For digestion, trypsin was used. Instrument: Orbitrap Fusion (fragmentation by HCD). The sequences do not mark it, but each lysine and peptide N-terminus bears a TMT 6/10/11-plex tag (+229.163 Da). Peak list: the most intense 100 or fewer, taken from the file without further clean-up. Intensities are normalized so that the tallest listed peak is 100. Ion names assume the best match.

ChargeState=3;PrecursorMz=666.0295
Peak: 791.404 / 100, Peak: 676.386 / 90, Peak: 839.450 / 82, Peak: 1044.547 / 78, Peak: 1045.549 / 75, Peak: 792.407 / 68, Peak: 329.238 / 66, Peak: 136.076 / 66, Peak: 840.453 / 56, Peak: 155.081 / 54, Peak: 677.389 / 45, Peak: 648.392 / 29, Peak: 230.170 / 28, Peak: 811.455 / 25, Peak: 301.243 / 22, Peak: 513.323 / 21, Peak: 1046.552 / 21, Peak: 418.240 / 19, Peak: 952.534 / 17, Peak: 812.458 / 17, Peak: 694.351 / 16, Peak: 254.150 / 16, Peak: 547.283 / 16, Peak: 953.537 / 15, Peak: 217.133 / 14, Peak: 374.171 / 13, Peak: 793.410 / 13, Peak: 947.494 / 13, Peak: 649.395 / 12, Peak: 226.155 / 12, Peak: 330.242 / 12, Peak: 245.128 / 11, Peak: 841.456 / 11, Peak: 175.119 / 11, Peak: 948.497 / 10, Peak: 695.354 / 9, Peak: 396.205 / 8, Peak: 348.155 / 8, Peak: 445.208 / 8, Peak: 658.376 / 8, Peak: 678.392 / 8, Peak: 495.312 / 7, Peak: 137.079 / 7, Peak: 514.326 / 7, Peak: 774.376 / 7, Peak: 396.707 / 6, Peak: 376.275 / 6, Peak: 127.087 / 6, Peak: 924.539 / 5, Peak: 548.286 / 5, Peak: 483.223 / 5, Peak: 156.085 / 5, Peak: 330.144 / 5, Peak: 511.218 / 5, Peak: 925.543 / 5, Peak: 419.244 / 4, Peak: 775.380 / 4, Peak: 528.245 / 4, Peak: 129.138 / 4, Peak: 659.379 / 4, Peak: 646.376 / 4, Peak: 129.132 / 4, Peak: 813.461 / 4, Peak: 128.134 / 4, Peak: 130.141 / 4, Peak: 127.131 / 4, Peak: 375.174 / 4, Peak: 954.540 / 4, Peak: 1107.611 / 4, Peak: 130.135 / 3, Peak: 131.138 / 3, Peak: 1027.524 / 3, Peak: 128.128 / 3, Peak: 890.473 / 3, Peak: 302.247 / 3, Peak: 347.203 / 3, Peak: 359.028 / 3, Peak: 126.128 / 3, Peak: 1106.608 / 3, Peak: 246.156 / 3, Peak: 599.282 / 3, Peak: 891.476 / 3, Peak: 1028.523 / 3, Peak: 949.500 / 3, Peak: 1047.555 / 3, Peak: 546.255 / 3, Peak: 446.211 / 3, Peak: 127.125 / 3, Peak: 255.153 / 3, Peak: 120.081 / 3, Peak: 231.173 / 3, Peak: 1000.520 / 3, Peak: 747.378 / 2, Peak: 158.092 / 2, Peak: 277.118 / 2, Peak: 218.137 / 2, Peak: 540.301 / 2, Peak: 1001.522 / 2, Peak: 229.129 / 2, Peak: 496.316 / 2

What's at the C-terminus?
R, arginine.

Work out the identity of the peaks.
175.12 -> y1 +R, 246.16 -> y2 +A, 347.20 -> y3 +T, 418.24 -> y4 +A, 547.28 -> y5 +E, 694.35 -> y6 +F, 791.40 -> y7 +P, 396.21 -> y7++, 890.47 -> y8 +V, 947.49 -> y9 +G, 1044.55 -> y10 +P, 329.24 -> b1 +V, 513.32 -> b3 +PS, 676.39 -> b4 +Y, 839.45 -> b5 +Y, 952.53 -> b6 +I, 1106.61 -> b8 +PG, 158.09 -> y1-NH3, 229.13 -> y2-NH3, 774.38 -> y7-NH3, 1027.52 -> y10-NH3, 495.31 -> b3-H2O, 658.38 -> b4-H2O, 301.24 -> a1, 648.39 -> a4, 811.46 -> a5, 924.54 -> a6, 127.09 -> internal PG-CO, 155.08 -> internal PG, 217.13 -> internal PF-CO, 245.13 -> internal PF, 254.15 -> internal PGV, 277.12 -> internal FE, 330.14 -> internal PSY-H2O, 348.16 -> internal PSY, 374.17 -> internal PFE, 445.21 -> internal PFEA, 511.22 -> internal PSYY, 546.26 -> internal PFEAT, 120.08 -> immonium F, 136.08 -> immonium Y, 230.17 -> intact tag, 126.13 -> reporter ion, 127.13 -> reporter ion, 127.13 -> reporter ion, 128.13 -> reporter ion, 128.13 -> reporter ion, 129.13 -> reporter ion, 129.14 -> reporter ion, 130.14 -> reporter ion, 130.14 -> reporter ion, 131.14 -> reporter ion, 137.08 -> immonium Y isotope, 156.09 -> internal PG isotope, 218.14 -> internal PF-CO isotope, 231.17 -> intact tag isotope, 255.15 -> internal PGV isotope, 302.25 -> a1 isotope, 330.24 -> b1 isotope, 375.17 -> internal PFE isotope, 396.71 -> y7++ isotope, 419.24 -> y4 isotope, 446.21 -> internal PFEA isotope, 496.32 -> b3-H2O isotope, 514.33 -> b3 isotope, 548.29 -> y5 isotope, 649.40 -> a4 isotope, 659.38 -> b4-H2O isotope, 677.39 -> b4 isotope, 678.39 -> b4 2nd isotope, 695.35 -> y6 isotope, 775.38 -> y7-NH3 isotope, 792.41 -> y7 isotope, 793.41 -> y7 2nd isotope, 812.46 -> a5 isotope, 813.46 -> a5 2nd isotope, 840.45 -> b5 isotope, 841.46 -> b5 2nd isotope, 891.48 -> y8 isotope, 925.54 -> a6 isotope, 948.50 -> y9 isotope, 949.50 -> y9 2nd isotope, 953.54 -> b6 isotope, 954.54 -> b6 2nd isotope, 1028.52 -> y10-NH3 isotope, 1045.55 -> y10 isotope, 1046.55 -> y10 2nd isotope, 1047.56 -> y10 3rd isotope, 1107.61 -> b8 isotope

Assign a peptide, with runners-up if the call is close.
VPSYYIPGVPFEATAR - 99%

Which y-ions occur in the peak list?
y1, y2, y3, y4, y5, y6, y7, y8, y9 and y10.

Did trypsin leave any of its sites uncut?
No, none.

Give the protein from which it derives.
TEP1-F (Tep3, Q9NFV6), residues 345 to 360.